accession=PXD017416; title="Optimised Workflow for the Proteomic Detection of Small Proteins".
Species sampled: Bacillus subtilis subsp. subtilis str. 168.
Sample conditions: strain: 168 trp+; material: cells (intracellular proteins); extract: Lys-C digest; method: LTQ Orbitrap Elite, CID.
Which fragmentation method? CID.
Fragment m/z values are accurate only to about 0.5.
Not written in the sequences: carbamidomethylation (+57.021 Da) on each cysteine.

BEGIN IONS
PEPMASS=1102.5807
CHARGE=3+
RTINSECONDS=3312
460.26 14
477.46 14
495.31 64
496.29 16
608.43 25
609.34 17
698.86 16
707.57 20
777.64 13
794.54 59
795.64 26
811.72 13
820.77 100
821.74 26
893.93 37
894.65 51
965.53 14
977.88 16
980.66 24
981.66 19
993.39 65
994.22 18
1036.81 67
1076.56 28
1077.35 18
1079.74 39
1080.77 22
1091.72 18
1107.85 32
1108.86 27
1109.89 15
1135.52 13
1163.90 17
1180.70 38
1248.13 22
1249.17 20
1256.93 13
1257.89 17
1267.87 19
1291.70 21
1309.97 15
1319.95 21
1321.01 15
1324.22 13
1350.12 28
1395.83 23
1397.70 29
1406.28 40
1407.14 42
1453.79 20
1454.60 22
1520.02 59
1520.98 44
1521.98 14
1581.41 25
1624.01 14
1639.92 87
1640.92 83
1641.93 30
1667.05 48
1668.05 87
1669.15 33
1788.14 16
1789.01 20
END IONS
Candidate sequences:
  SLEAPVLRVAAPDTVFPFSQAESVWLPNHK [confident, 99%]
Mods: none
Elemental formula: C153H233N39O43
Calculated mass: 3304.7244 Da
Mass error: -1.3 ppm
Intensity explained: 53%
Bonds covered: 12 of 29
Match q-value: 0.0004
From protein: Pyruvate dehydrogenase E1 component subunit beta (pdhB, P21882)
Location: 284-313
Protein's organism: Bacillus subtilis
Cleavage: one end was not made by the enzyme
Residues whose order the peaks leave open: S1-V9, P12-D13, T14-V15, P17-F18, S19-Q20, A21-E22, S23-V24, P27-K30
Peak identities:
m/z 495.31: y4
m/z 608.43: y5
m/z 794.54: y6
m/z 980.66: y8
m/z 1180.70: y10
m/z 1395.83: y12
m/z 1639.92: y14
m/z 820.77: y14^2
m/z 893.93: y15^2
m/z 1135.52: y20^2
m/z 965.53: b9
m/z 1036.81: b10
m/z 1107.85: b11
m/z 1319.95: b13
m/z 1520.02: b15
m/z 1667.05: b16
m/z 1163.90: b22^2
m/z 1256.93: b24^2
m/z 1350.12: b25^2
m/z 1406.28: b26^2
m/z 477.46: y4-H2O
m/z 496.29: y4+i
m/z 795.64: y6+i
m/z 1108.86: b11+i
m/z 1321.01: b13+i
m/z 1520.98: b15+i
m/z 1640.92: y14+i